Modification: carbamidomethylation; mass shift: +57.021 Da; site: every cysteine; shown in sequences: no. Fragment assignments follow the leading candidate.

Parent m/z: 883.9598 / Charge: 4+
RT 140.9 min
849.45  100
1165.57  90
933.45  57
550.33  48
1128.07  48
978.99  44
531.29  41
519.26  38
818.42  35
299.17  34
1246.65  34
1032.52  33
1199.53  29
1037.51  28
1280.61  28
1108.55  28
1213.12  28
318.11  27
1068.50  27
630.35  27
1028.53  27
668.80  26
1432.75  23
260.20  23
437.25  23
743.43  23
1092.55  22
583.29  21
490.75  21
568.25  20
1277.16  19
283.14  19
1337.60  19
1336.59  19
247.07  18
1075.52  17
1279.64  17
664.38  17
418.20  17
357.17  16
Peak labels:
m/z 260.20: y(2)
m/z 299.17: int. AQV
m/z 437.25: b(4)
m/z 490.75: b(10)++
m/z 519.26: b(11)++
m/z 550.33: b(5)
m/z 583.29: b(13)++
m/z 664.38: b(7)
m/z 818.42: y(7)
m/z 849.45: b(9)
m/z 933.45: y(8)
m/z 978.99: y(19)++
m/z 1028.53: y(20)++
m/z 1032.52: y(9)
m/z 1037.51: b(11)
m/z 1092.55: y(21)++
m/z 1108.55: b(12)
m/z 1128.07: y(22)++
m/z 1165.57: b(13)
m/z 1213.12: y(24)++
m/z 1246.65: y(11)
m/z 1277.16: y(26)++
m/z 1432.75: y(13)
First choice: HVTVIGGGQMGAGIAQVAASTGHSVTLVDTNDDILK (prob. 0.99)
Calculated monoisotopic mass: 3531.7991 Da; Precursor mass error: +3.1 ppm; Explained intensity: 68%; Bonds covered: 18 of 35; Source protein: 3-hydroxyacyl-CoA dehydrogenase (HADH, A0A671WSK9); Measured neutral mass: 3531.810 Da; Order taken from the database: H1-V4, G8-Q9, A18-H23, S24-V25, T26-L27, T30-I34, L35-K36

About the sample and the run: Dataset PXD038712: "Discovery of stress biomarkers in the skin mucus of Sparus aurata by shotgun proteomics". This sample is of Sparus aurata origin. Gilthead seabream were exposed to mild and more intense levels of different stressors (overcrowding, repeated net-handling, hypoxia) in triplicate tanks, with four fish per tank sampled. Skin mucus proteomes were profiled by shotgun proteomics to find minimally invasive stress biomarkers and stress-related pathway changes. Experimental condition: material: skin mucus; treatment: hypoxia. The protease here was trypsin. Acquisition instrument: Q Exactive.